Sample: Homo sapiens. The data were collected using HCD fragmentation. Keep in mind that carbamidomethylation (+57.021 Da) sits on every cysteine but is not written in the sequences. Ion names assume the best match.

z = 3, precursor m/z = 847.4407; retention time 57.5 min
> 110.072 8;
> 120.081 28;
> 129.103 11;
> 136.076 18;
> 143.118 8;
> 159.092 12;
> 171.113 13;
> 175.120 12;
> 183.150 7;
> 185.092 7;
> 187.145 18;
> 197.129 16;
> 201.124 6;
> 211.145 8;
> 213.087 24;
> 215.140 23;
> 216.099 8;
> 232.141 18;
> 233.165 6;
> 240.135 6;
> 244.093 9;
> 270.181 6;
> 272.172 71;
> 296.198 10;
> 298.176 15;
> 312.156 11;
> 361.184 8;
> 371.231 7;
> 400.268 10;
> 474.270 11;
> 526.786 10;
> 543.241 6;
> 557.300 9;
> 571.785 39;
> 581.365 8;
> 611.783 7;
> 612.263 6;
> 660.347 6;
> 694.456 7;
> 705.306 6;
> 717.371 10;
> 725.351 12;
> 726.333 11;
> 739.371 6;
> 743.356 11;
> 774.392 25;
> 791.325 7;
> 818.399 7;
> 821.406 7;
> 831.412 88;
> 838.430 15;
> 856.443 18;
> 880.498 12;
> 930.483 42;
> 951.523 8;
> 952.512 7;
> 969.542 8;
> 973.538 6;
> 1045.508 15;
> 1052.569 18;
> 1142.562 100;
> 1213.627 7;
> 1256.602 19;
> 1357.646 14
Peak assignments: {"175.12": "y1", "232.14": "y2", "361.18": "y3", "474.27": "y4", "660.35": "y5", "717.37": "y6", "774.39": "y7", "831.41": "y8", "930.48": "y9", "1045.51": "y10", "1142.56": "y11", "571.79": "y11^2", "1256.60": "y12", "1357.65": "y13", "215.14": "b2", "743.36": "b7", "856.44": "b8", "197.13": "b2-H2O", "296.20": "b3-H2O", "725.35": "b7-H2O", "726.33": "b7-NH3", "838.43": "b8-H2O", "951.52": "b9-H2O", "1052.57": "b10-H2O", "187.15": "a2", "185.09": "internal PD-CO", "201.12": "internal TV", "213.09": "internal PD", "216.10": "internal TN", "244.09": "internal NE", "312.16": "internal PDV", "159.09": "imm W"}
Peptide: LTVNEGEIITITNPDVGGGWLEGR - near certain, 99%
Modified residues: none
Molecular formula: C111H178N30O38
Precursor error: +3.3 ppm
Matched intensity: 65%
Cleavages seen: 16 of 23
Protein: Sorting nexin-9 (SNX9, Q9Y5X1)
Residues: 20-43
Taxon: Homo sapiens
Precursor neutral mass: 2539.300 Da